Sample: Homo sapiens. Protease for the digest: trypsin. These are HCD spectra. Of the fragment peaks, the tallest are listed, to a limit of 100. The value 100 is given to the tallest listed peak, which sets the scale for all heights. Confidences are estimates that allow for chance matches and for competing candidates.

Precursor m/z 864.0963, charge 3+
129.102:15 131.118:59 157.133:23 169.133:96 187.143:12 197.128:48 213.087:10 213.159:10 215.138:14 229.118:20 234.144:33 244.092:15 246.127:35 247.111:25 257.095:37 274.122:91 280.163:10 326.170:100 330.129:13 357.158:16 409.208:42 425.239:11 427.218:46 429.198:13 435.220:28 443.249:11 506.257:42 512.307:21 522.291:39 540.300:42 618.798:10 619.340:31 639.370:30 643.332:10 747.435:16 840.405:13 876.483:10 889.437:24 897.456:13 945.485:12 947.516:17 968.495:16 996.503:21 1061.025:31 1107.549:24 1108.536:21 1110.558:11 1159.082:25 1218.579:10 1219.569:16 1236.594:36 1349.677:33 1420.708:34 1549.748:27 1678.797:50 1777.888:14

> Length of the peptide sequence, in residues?
23 residues.

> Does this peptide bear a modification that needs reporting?
Yes, this peptide carries carbamidomethylation on C2, deamidation on Q13 and carbamidomethylation on C14.

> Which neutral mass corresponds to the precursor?
Result 2589.267 Da; calc: (m/z − 1.00728) × 3.

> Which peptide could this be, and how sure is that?
IC(+57.02)PVETLVEEAIQ(+0.98)C(+57.02)AEKIASNSK
Match confidence: 0.99

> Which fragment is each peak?
y(2) (234.144), y(4) (435.220), y(5) (506.257), y(6) (619.340), y(7) (747.435), y(8) (876.483), y(9) (947.516), y(10) (1107.549), y(11) (1236.594), y(11)^2+ (618.798), y(12) (1349.677), y(13) (1420.708), y(14) (1549.748), y(15) (1678.797), y(16)^2+ (889.437), y(18)^2+ (996.503), y(19)^2+ (1061.025), y(20)^2+ (1110.558), y(21)^2+ (1159.082), b(2) (274.122), y(1)-18 (129.102), y(11)-18 (1218.579), y(11)-17 (1219.569), a(2) (246.127), PV-28 internal (169.133), TL-28 internal (187.143), PV internal (197.128), LV internal (213.159), TL internal (215.138), VE internal (229.118), PVE internal (326.170), EEA internal (330.129), C(+57.02)PV internal (357.158), PVET internal (427.218), VEEA internal (429.198), VETL internal (443.249), PVETL internal (540.300), PVETLV internal (639.370)

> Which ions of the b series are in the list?
b2.

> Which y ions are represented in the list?
y2, y4, y5, y6, y7, y8, y9, y10, y11, y12, y13, y14, y15, y16, y18, y19, y20 and y21.

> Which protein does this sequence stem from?
Enoyl-CoA hydratase, mitochondrial (ECHS1, P30084), residues 212 to 234.